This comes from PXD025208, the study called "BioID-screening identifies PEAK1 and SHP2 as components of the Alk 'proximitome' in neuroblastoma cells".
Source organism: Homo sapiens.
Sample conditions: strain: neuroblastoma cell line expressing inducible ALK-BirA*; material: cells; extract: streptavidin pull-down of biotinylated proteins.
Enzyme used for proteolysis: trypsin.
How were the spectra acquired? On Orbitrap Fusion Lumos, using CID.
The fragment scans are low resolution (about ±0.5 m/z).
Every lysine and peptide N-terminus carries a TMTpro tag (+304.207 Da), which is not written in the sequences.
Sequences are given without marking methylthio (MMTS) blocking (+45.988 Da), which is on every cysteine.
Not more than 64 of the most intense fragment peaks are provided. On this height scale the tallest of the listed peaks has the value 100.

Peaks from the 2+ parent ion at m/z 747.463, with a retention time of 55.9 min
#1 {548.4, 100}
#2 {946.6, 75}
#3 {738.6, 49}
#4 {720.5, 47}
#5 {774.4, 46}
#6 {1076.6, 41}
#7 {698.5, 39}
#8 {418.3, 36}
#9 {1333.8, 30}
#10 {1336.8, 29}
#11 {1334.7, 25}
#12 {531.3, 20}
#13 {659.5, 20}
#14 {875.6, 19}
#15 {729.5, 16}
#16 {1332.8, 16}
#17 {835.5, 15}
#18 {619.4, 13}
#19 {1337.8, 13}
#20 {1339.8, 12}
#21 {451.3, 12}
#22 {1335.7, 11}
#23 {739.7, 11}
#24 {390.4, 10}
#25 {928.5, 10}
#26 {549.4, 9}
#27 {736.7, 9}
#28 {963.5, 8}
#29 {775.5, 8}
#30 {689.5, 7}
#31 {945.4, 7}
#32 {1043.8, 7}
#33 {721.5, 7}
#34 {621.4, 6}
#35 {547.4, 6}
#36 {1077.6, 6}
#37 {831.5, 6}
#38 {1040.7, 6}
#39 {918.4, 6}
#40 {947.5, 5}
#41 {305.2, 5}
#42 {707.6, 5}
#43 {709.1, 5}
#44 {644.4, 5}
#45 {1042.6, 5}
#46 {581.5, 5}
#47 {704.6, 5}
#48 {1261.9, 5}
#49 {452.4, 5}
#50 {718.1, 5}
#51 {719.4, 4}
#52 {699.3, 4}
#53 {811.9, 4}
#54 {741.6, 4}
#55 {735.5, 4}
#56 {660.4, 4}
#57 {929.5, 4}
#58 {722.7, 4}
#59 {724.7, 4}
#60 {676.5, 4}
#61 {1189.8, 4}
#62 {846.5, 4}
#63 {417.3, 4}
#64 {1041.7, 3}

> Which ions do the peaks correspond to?
a(1) 390.4
y(5)++ 417.3
b(1) 418.3
y(1) 451.3
y(1) isotope 452.4
y(2)-NH3 531.3
b(2) 547.4
y(2) 548.4
y(2) isotope 549.4
y(3) 619.4
b(3)-NH3 644.4
y(4) 720.5
y(4) isotope 721.5
parent-H2O++ 738.6
b(4) 774.4
b(4) isotope 775.5
b(5) 875.6
b(6)-H2O 928.5
b(6) 946.6
b(6) isotope 947.5
b(7) 1043.8
y(7) 1076.6
y(7) isotope 1077.6

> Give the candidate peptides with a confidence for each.
IENITAPK
Confidence in the match: 99%
Alternatives: none

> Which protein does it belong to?
Inactive serine protease PAMR1 (PAMR1, Q6UXH9), residues 449 to 456.

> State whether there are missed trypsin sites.
None present.

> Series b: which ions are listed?
b1, b2, b4, b5, b6 and b7.

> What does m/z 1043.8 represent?
What appears at m/z 1043.8 is b(7), namely the first 7 residues (IENITAP), charge 1+.